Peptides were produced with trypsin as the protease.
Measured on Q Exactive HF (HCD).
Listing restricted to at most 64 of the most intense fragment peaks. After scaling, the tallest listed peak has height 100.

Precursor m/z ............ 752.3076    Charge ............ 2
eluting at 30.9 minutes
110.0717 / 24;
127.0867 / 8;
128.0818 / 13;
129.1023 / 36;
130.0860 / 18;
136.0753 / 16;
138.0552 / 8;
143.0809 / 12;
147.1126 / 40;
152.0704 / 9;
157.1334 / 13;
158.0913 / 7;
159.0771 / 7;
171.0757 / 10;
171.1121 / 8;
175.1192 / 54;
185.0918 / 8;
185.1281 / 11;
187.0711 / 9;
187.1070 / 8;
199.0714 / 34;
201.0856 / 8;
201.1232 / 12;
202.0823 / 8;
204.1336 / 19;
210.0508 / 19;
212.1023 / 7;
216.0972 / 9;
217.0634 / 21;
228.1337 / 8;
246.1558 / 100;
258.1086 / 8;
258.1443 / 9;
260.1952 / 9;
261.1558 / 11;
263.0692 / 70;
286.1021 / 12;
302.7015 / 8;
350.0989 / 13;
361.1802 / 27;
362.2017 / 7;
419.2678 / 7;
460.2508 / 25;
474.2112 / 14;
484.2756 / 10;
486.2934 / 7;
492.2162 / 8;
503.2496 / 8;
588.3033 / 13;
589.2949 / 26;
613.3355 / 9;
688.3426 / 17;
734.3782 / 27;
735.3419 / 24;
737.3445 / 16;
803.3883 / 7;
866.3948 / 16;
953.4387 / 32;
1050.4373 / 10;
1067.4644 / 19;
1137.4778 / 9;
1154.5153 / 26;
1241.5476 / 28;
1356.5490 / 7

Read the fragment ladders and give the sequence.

Precursor m/z = 752.3076, charge = 2+, neutral mass = 1502.601 Da.

For the y series, read from the C-terminus and start from water plus a proton (19.018):
y1 175.1192: +156.1014 = R
y2 246.1558: +71.0366 = A
y3 361.1802: +115.0244 = D
y4 460.2508: +99.0706 = V
y5 589.2949: +129.0441 = E
y7 866.3948: +277.0999 = a gap that could be N + Y
y8 953.4387: +87.0439 = S
y9 1067.4644: +114.0257 = N
y10 1154.5153: +87.0509 = S
y11 1241.5476: +87.0323 = S
MH+ minus the last y ion: 262.06 = a gap that could be D + M(+15.99)

b series (read from the N-terminus; start 1.007, a proton):
b2 263.0692: +262.0619 = a gap that could be D + M(+15.99), or M + M
b3 350.0989: +87.0297 = S

Together the steps give <gap 262.0619>SSNS<gap 277.0999>EVDAR, with each open stretch written as its mass.

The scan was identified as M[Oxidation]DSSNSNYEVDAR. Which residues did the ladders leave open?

262.0619 Da is M[Oxidation]D, whose residues add up to 262.062.
277.0999 Da is NY, whose residues add up to 277.106.
Total: 1502.594 Da calculated, 1502.601 Da from the precursor.

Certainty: almost certain
Peak assignments: 246.1558 is y2, 263.0692 is b2, 175.1192 is y1, 199.0714 is b2-CH4SO, 953.4387 is y8, 1241.5476 is y11, 361.1802 is y3, 1154.5153 is y10, 589.2949 is y5, 460.2508 is y4, 735.3419 is y6-NH3, 1067.4644 is y9, 136.0753 is immonium Y, 866.3948 is y7, 350.0989 is b3, 286.1021 is b3-CH4SO, 1050.4373 is y9-NH3, 187.0711 is internal DA, 1137.4778 is y10-NH3, 202.0823 is internal SN, 1356.5490 is y12, 159.0771 is internal DA-CO, 158.0913 is y1-NH3